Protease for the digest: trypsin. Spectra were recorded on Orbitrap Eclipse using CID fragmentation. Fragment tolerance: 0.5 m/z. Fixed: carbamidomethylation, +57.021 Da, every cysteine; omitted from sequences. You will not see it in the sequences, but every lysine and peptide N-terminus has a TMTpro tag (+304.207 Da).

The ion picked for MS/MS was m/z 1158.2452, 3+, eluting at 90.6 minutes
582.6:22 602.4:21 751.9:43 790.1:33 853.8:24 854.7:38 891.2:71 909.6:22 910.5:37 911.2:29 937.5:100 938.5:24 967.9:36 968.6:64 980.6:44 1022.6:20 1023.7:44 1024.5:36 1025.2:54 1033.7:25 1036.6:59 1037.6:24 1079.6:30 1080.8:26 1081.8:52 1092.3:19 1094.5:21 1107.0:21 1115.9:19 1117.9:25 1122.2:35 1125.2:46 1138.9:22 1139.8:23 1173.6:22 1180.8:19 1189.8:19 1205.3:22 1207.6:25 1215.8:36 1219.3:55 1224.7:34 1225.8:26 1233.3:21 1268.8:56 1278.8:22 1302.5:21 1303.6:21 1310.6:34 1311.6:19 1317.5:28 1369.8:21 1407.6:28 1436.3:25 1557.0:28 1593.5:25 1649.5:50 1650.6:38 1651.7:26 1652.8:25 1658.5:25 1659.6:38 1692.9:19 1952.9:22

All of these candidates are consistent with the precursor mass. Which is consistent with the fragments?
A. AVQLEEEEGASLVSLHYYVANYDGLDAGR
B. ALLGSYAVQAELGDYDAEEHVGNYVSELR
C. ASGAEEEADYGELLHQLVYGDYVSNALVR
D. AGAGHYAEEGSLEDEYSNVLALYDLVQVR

Choice B (ALLGSYAVQAELGDYDAEEHVGNYVSELR).

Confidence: confident
Annotation: y8+ at 937.5; y15++ at 891.2; y9+ at 1036.6; b21++ at 1268.8; b20++ at 1219.3; b7+ at 980.6; y13++ at 751.9; b8+ at 1079.6; y25++ or b11+ at 1407.6; b27++ at 1593.5; b9+ at 1207.6; y18++ at 1033.7; y9+ iso1 at 1037.6; y8+ iso1 at 938.5; y17+ at 1952.9; y10+ at 1173.6; b10+ at 1278.8; b6+ at 909.6; y11+ iso1 at 1303.6; y11+ at 1302.5; b3+ at 602.4; b9-H2O+ at 1189.8; b14+ at 1692.9